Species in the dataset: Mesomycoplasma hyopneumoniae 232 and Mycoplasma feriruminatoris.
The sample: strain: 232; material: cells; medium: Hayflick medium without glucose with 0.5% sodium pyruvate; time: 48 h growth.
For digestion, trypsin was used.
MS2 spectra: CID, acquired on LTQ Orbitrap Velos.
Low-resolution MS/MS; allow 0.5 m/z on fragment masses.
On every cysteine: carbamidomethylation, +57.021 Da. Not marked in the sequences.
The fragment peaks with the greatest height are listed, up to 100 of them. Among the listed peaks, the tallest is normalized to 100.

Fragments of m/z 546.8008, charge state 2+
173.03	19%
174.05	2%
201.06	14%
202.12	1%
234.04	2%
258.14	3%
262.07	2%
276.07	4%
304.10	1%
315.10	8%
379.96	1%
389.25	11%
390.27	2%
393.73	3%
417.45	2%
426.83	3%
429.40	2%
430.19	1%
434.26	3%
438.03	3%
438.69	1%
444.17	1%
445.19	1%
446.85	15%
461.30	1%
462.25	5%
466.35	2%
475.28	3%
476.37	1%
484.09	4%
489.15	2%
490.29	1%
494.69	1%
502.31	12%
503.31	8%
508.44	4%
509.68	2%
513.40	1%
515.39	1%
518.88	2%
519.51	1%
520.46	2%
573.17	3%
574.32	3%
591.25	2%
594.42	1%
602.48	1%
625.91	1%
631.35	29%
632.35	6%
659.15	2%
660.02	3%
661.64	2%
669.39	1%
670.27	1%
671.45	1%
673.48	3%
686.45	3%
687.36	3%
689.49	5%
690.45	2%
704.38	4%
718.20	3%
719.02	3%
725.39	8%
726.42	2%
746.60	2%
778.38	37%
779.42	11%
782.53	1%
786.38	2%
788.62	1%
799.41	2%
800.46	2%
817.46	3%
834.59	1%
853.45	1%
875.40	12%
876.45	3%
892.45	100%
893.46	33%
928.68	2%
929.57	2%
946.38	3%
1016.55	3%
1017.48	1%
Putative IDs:
1. SLNFEILEK 0.99
Modified residues: none
Formula: C50H81N11O16
Calculated monoisotopic mass: 1091.5863 Da
Matched intensity: 73%
Order taken from the database: S1-L2
Annotation: a2 173.03, b2 201.06, y2-H2O 258.14, y2 276.07, b3 315.10, y3 389.25, y3 13C 390.27, a4 434.26, y7^2+ 446.85, b4 462.25, y4 502.31, b5-H2O 573.17, b5 591.25, y5 631.35, y5 13C 632.35, b6-H2O 686.45, b6 704.38, y6 778.38, y6 13C 779.42, b7-NH3 800.46, b7 817.46, y7-NH3 875.40, y7-NH3 13C 876.45, y7 892.45, y7 13C 893.46, b8 946.38